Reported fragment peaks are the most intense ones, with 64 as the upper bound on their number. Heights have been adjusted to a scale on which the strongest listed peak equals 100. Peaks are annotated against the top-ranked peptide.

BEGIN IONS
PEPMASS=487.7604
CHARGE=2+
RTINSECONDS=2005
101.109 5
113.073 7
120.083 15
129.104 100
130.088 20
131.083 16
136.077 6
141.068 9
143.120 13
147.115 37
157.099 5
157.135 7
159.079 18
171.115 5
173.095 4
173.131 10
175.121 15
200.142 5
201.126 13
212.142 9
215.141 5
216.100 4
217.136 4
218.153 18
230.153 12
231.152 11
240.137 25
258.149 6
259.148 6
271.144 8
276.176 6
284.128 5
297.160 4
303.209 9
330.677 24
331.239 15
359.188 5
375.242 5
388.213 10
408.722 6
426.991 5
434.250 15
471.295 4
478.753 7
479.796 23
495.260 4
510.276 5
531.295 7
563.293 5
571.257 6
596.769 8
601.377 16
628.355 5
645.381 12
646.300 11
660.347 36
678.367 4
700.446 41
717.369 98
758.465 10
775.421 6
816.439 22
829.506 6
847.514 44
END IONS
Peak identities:
m/z 101.109: imm. K
m/z 129.104: y1-H2O
m/z 130.088: y1-NH3
m/z 131.083: a2
m/z 141.068: b2-H2O
m/z 147.115: y1
m/z 157.099: internal VG
m/z 159.079: b2
m/z 173.131: internal TV-CO
m/z 201.126: internal TV
m/z 230.153: a3
m/z 240.137: b3-H2O
m/z 258.149: b3
m/z 284.128: internal GPE
m/z 297.160: b4-H2O
m/z 303.209: y3
m/z 330.677: y6(2+)
m/z 359.188: y7(2+)
m/z 408.722: y8(2+)
m/z 434.250: y4
m/z 478.753: precursor-H2O(2+)
m/z 563.293: y5
m/z 660.347: y6
m/z 717.369: y7
m/z 816.439: y8
Interpretation: GTVGPEMGVK (99%)
PTMs: none; Molecular formula: C41H71N11O14S; Precursor error: +16.4 ppm; Cleavages seen: 7 of 9; Protein: Deoxyribose-phosphate aldolase (deoC, A0A5F0MBS3); Position in protein: 174-183; Neutral mass: 973.506 Da
Likely co-fragmented peptide: KFVNGVLAK [z=2] - y2 218.153, b2 276.176, y3 331.239, b3 375.242, y6 601.377, b6 645.381, y7 700.446, b7 758.465, b8 829.506, y8 847.514

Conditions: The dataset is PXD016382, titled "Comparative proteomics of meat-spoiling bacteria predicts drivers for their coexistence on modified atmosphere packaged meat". The sample: material: bacterial cells; medium: meat simulation medium; time: exponential growth phase. Enzymatic digestion was performed using trypsin. Measured on Q Exactive HF-X (HCD).